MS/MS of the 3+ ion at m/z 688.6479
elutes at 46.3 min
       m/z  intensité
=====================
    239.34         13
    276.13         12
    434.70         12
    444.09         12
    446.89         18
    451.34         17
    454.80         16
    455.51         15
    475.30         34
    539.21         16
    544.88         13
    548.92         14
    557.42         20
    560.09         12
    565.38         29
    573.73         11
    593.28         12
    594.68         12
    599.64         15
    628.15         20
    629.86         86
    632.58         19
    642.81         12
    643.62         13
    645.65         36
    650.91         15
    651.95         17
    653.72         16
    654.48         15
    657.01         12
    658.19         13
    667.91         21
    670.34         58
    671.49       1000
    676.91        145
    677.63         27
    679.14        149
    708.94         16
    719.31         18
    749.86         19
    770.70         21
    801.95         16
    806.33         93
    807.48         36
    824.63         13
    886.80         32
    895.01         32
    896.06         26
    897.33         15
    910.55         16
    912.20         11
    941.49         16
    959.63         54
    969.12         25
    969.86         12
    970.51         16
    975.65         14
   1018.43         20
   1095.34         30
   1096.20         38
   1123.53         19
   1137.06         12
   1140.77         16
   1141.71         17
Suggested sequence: C(+57.02)LGLYSESGQYSSDQIEK
Est. probability: 90%
PTMs: carbamidomethylation on C1; Molecular formula: C87H134N22O34S; Precursor error: +3.2 ppm; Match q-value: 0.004; Measured neutral mass: 2062.922 Da
Labelled peaks:
806.33: y7+
1095.34: b10+
629.86: b11++
895.01: b16++
959.63: b17++
676.91: y12-H2O++
475.30: b9-H2O++
807.48: y7+ iso1

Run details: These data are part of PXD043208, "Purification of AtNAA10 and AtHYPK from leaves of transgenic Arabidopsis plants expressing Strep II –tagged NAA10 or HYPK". Species: Arabidopsis thaliana. Sample conditions: material: leaf; time: 6 weeks after germination; medium: soil, short-day; extract: Strep-Tactin XT affinity pull-down eluate. Protease for the digest: trypsin. Mass spectrometer: Q Exactive HF. Fragmentation method: CID. Low-resolution MS/MS; allow 0.5 m/z on fragment masses.